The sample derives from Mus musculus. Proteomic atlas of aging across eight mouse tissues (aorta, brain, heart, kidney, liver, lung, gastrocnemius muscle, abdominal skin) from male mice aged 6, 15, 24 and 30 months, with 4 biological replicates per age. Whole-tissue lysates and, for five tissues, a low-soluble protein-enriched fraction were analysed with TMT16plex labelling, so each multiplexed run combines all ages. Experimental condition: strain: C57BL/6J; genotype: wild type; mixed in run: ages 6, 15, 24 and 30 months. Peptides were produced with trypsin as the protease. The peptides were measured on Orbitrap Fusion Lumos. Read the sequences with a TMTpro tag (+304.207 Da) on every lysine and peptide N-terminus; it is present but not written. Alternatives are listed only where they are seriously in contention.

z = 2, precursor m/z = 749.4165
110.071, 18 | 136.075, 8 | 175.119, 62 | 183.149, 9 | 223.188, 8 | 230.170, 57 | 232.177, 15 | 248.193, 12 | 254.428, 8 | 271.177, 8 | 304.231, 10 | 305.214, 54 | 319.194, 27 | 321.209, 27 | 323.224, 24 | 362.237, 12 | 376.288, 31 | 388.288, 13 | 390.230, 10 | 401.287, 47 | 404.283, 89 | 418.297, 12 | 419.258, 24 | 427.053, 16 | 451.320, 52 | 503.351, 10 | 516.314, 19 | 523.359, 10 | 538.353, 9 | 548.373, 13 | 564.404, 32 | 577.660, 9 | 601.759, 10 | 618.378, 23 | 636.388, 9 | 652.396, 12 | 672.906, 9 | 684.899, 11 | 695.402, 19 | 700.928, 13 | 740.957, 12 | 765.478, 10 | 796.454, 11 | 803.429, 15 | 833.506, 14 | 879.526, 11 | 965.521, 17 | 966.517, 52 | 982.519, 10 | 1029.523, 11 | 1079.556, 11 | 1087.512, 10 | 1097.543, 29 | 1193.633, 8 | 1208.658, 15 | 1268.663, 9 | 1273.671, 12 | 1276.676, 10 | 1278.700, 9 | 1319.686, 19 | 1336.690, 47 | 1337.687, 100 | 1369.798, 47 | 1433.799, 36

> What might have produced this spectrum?
NIYTGEDILR (0.99)

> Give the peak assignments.
175.119 is y1, 401.287 is y3, 516.314 is y4, 803.429 is y7, 419.258 is b1, 695.402 is b3, 796.454 is b4, 982.519 is b6, 1097.543 is b7, 271.177 is y2-NH3, 136.075 is imm. Y, 305.214 is intact tag

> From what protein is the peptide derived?
Vascular endothelial growth factor receptor 1 (Flt1, P35969), residues 641 to 650 (shared; other genes: 1).

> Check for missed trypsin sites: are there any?
None.

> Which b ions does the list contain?
b1, b3, b4, b6 and b7.

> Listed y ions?
y1, y3, y4 and y7.